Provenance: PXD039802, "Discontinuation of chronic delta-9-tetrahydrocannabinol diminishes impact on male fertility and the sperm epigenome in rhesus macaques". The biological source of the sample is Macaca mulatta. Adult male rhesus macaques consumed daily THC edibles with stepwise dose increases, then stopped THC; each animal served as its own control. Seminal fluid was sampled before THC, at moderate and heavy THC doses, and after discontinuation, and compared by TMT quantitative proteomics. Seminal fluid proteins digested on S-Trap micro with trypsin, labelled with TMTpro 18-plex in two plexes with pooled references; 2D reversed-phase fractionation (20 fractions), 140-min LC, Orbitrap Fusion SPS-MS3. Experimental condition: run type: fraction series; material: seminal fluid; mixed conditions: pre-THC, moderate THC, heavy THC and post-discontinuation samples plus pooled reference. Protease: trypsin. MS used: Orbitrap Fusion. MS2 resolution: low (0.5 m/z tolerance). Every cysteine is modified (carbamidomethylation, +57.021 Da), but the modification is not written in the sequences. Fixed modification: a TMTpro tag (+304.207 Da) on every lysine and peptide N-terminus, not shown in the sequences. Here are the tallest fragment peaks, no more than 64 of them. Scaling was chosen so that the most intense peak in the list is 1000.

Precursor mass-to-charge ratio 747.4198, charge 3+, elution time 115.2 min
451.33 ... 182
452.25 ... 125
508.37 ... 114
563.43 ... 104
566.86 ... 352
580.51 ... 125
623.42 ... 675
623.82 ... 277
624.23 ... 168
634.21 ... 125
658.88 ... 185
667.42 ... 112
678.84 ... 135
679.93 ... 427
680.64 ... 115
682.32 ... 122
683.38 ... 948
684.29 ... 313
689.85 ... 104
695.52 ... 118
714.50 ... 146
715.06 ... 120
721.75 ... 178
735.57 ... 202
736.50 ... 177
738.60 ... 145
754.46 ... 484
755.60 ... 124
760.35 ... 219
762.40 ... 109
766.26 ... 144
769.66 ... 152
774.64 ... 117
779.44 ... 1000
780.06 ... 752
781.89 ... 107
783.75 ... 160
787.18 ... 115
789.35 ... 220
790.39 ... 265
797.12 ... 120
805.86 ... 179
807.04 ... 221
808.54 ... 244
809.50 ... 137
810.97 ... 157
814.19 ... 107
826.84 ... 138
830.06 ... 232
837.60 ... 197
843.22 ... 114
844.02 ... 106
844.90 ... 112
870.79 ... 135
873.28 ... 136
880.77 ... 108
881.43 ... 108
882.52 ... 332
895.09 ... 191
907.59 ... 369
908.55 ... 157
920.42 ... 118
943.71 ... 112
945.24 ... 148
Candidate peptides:
1) NEIVFPAGILQAPFYTR [90%]
Elemental formula: C100[13C]7H163N23[15N]2O27
Error: +2.2 ppm
Matched intensity: 39%
Cleavages seen: 6 of 16
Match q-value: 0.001
Order not shown by the fragments: N1-F5, P6-G8, P13-R17
Peak annotations: b12^2+ (779.44) | y5 (683.38) | b9^2+ (623.42) | y6 (754.46) | b10^2+ (679.93) | b5 (907.59) | b8^2+ (566.86) | y7 (882.52) | y5 13C (684.29) | b5 13C (908.55) | y6 13C (755.60) | y12^2+ (667.42)